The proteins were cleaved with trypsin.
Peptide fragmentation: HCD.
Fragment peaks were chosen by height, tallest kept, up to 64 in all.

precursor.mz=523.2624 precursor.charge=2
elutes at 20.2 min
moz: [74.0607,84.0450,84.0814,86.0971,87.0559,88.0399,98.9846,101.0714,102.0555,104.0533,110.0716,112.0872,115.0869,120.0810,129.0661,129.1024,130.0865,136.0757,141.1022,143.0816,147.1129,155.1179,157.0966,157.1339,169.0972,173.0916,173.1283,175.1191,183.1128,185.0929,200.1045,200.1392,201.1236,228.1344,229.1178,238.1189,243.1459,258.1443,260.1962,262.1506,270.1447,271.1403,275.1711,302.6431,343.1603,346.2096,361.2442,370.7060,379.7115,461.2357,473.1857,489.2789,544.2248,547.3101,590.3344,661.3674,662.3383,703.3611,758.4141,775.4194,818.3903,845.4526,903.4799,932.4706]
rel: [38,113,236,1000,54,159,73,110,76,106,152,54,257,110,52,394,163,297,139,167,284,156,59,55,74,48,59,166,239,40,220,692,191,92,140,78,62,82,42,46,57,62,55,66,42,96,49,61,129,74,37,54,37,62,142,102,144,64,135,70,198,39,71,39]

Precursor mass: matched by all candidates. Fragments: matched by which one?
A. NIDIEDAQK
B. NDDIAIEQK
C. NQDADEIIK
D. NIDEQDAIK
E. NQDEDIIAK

Select A (NIDIEDAQK).

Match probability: 99%
Interpreted peaks: 147.11 [y1], 275.17 [y2], 346.21 [y3], 461.24 [y4], 703.36 [y6], 818.39 [y7], 228.13 [b2], 343.16 [b3], 129.10 [y1-H2O], 130.09 [y1-NH3], 258.14 [y2-NH3], 87.06 [a1], 200.14 [a2], 473.19 [internal DIED], 84.05 [immonium E-H2O], 84.08 [immonium K-NH3], 86.10 [immonium L/I], 88.04 [immonium D], 101.07 [immonium Q], 102.06 [immonium E]
Likely also present: LSSPATLNSR, 2+, precursor 523.28. Ions: 175.12 [y1], 201.12 [b2], 262.15 [y2], 489.28 [y4], 661.37 [y6], 758.41 [y7], 845.45 [y8]